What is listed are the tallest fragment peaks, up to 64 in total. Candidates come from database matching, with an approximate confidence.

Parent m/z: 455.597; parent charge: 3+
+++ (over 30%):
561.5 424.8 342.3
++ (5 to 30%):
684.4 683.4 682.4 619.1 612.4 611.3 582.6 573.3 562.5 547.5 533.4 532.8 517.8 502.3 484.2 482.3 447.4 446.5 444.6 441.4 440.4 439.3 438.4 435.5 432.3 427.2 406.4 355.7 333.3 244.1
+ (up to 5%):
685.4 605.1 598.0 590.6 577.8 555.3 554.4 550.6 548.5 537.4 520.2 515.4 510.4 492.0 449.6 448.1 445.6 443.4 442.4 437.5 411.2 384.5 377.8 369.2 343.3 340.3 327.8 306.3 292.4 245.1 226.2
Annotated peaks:
244.1,y2
683.4,y6
441.4,b5
554.4,b6
611.3,b7
682.4,b8
561.5,b12^2+
612.4,b7 isotope
684.4,y6 isotope
Ranked matches: {"RLGGGLGAPGREPK": "99%"}
Mods: none
Elemental formula: C58H101N21O17
Calculated mass: 1363.7684 Da
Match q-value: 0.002
Source protein: Uncharacterized protein (CHLRE_16g656250v5, A8J8G5)
Position in protein: 238-251
Neutral mass: 1363.769 Da

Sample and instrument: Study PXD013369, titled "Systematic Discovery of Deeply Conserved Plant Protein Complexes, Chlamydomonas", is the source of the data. The sample was obtained from Chlamydomonas reinhardtii. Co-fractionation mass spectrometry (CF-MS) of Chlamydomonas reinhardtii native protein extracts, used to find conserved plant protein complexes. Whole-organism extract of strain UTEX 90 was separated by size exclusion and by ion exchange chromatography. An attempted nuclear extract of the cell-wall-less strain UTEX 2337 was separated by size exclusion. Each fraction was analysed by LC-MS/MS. Sample conditions: run type: fraction series; strain: UTEX 2337 (cell wall-less); material: whole cells; extract: nuclear extract (CelLytic PN kit); method: size exclusion fractionation (BioSep-SEC-s4000), Orbitrap Fusion; fraction: 27. Digested with trypsin. The fragment scans are low resolution (about ±0.5 m/z).